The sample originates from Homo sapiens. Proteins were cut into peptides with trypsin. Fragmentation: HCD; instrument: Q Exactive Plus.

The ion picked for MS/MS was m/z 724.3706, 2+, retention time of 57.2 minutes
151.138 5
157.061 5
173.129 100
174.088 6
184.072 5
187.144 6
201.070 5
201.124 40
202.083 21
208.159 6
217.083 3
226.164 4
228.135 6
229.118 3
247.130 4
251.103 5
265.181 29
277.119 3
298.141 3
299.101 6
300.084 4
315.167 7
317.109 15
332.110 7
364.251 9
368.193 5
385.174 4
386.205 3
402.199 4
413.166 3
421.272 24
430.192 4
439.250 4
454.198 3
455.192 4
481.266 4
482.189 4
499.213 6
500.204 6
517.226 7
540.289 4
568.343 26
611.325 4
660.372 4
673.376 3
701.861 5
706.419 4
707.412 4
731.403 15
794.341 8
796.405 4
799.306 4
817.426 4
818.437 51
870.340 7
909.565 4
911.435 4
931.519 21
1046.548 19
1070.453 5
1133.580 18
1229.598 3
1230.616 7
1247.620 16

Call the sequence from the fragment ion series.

A neutral mass of 1446.727 Da follows from the precursor at m/z 724.3706 with charge 2+.

y ladder as read from the C-terminus, with water plus a proton (19.018) as the base:
y1 151.138: +132.120 = K(+4.03)
y2 208.159: +57.021 = G
y3 265.181: +57.022 = G
y4 364.251: +99.070 = V
y5 421.272: +57.021 = G
y6 568.343: +147.071 = F
y7 731.403: +163.060 = Y
y8 818.437: +87.034 = S
y9 931.519: +113.082 = L/I
y10 1046.548: +115.029 = D
y11 1133.580: +87.032 = S
y12 1247.620: +114.040 = N
Intact peptide (MH+) less the final y ion: 200.11 = tentatively L/I + S, or T + V, order unknown

b ions, from the N-terminus, starting at a proton (1.007):
b2 201.124: +200.117 = tentatively L/I + S, or T + V, order unknown
b3 315.167: +114.043 = N
b4 402.199: +87.032 = S
b5 517.226: +115.027 = D

Combined: {200.117}NSDLSYFGVGGK[+4.0251]. These steps give only the mass of each gap. I and L are not distinguished.

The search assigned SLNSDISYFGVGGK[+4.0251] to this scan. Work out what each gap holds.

200.117 = SL (calculated 200.116)
Its calculated mass is 1446.729 Da, and the precursor gives 1446.727.

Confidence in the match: very high
Ions assigned:
151.138: y1
173.129: a2
174.088: NS-28 internal
184.072: NS-18 internal
201.124: b2
202.083: NS internal
208.159: y2
228.135: LN internal
229.118: DI internal
251.103: SY internal
265.181: y3
298.141: b3-17
299.101: NSD-18 internal
315.167: b3
317.109: NSD internal
364.251: y4
385.174: b4-17
402.199: b4
421.272: y5
430.192: LNSD internal
455.192: SYFG internal
499.213: b5-18
500.204: b5-17
517.226: b5
568.343: y6
731.403: y7
818.437: y8
931.519: y9
1046.548: y10
1133.580: y11
1247.620: y12